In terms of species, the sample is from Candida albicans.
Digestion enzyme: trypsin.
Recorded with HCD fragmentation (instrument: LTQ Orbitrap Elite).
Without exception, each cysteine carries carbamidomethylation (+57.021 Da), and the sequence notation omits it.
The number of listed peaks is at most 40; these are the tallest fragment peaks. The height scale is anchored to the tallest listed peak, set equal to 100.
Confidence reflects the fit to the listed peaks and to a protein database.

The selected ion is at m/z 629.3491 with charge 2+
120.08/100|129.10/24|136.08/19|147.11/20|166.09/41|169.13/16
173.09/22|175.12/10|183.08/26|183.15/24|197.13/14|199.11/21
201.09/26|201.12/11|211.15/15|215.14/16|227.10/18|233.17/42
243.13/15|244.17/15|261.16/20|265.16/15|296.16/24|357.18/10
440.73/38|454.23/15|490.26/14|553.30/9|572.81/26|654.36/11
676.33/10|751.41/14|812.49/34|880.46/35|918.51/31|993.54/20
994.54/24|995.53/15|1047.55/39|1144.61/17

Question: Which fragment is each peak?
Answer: 120.08 F immonium | 166.09 y1 | 183.15 a2 | 211.15 b2 | 265.16 y2 | 572.81 y10²⁺ | 654.36 b6 | 751.41 b7 | 918.51 y8 | 993.54 b9 | 994.54 b9 M+1 | 1047.55 y9 | 1144.61 y10

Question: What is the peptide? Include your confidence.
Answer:
#1 LPEGTRPIEVF - 0.90
#2 LPEGTRPEIVF - 0.10
These differ by one swap of neighbours.